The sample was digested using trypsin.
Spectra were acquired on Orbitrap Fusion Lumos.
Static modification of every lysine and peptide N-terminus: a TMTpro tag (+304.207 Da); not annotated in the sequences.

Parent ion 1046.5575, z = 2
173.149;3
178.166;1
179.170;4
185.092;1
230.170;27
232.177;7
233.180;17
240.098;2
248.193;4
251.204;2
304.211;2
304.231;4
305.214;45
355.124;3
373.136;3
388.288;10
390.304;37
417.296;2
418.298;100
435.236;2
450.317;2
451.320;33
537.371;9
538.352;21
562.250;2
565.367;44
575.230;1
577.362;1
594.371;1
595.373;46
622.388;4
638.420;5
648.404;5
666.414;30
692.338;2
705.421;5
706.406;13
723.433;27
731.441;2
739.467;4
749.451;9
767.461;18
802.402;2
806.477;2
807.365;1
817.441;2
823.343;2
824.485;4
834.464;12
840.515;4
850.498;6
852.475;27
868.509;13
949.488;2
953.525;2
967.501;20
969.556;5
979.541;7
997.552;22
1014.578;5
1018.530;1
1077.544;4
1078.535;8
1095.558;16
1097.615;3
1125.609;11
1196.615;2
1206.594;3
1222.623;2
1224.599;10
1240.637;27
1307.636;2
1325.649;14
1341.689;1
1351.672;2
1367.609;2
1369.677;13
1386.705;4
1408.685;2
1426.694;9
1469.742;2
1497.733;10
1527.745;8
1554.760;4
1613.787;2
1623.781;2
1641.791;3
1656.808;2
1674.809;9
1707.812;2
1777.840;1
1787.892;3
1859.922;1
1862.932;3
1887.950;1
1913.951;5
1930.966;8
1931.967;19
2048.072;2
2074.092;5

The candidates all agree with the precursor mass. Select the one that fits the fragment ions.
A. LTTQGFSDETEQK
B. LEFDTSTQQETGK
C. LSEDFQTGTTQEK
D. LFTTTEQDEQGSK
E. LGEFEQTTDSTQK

D, namely LFTTTEQDEQGSK.

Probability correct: 99%
Identified fragments: {"451.320": "y1", "538.352": "y2", "595.373": "y3", "723.433": "y4", "852.475": "y5", "967.501": "y6", "1095.558": "y7", "1224.599": "y8", "1325.649": "y9", "1426.694": "y10", "1527.745": "y11", "1674.809": "y12", "418.298": "b1", "565.367": "b2", "666.414": "b3", "767.461": "b4", "868.509": "b5", "997.552": "b6", "1125.609": "b7", "1240.637": "b8", "1369.677": "b9", "1497.733": "b10", "1554.760": "b11", "1641.791": "b12", "577.362": "y3-H2O", "705.421": "y4-H2O", "706.406": "y4-NH3", "834.464": "y5-H2O", "949.488": "y6-H2O", "1077.544": "y7-H2O", "1078.535": "y7-NH3", "1206.594": "y8-H2O", "1307.636": "y9-H2O", "1408.685": "y10-H2O", "1656.808": "y12-H2O", "648.404": "b3-H2O", "749.451": "b4-H2O", "850.498": "b5-H2O", "979.541": "b6-H2O", "1222.623": "b8-H2O", "1351.672": "b9-H2O", "1623.781": "b12-H2O", "390.304": "a1", "537.371": "a2", "638.420": "a3", "739.467": "a4", "840.515": "a5", "969.556": "a6", "1097.615": "a7", "1341.689": "a9", "1469.742": "a10", "1613.787": "a12", "355.124": "int(EQD-H2O)", "373.136": "int(EQD)", "305.214": "whole tag"}